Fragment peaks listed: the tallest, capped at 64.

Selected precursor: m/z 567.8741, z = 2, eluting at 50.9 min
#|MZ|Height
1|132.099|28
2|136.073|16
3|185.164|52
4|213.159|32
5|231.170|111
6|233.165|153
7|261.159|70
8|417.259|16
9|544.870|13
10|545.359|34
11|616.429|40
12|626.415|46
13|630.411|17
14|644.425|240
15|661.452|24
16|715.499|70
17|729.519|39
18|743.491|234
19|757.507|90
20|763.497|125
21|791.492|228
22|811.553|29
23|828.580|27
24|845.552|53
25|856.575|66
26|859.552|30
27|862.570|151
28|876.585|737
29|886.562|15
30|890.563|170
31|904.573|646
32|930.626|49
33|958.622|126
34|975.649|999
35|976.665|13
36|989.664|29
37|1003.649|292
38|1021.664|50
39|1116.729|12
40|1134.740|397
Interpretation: FIRKVFLVL
Probability correct: 99%
Modified residues: none
Monoisotopic mass: 1133.7325 Da
Mass error: +1.0 ppm
Matched intensity: 76%
Organism: Homo sapiens
Precursor neutral mass: 1133.734 Da
Residues whose order the peaks leave open: F1-I2
Fragment assignments: 132.099 = y1, 213.159 = y2-18, 231.170 = y2, 233.165 = a2, 261.159 = b2, 417.259 = b3, 545.359 = b4, 616.429 = a5, 626.415 = b5-18, 644.425 = b5, 763.497 = a6, 791.492 = b6, 876.585 = a7, 886.562 = b7-18, 904.573 = b7, 975.649 = a8, 1003.649 = b8, 1134.740 = precursor

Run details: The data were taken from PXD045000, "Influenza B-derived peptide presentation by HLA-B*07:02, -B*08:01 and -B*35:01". The sample under study is from Homo sapiens. Experimental condition: strain: C1R.B*07:02; material: B-lymphoblastoid cells; genotype: transfected with HLA-B*07:02; treatment: uninfected; extract: HLA class I peptides immunopurified with W6/32 antibody; fraction: pool 7. No protease was used to prepare these peptides. Acquired on Q Exactive.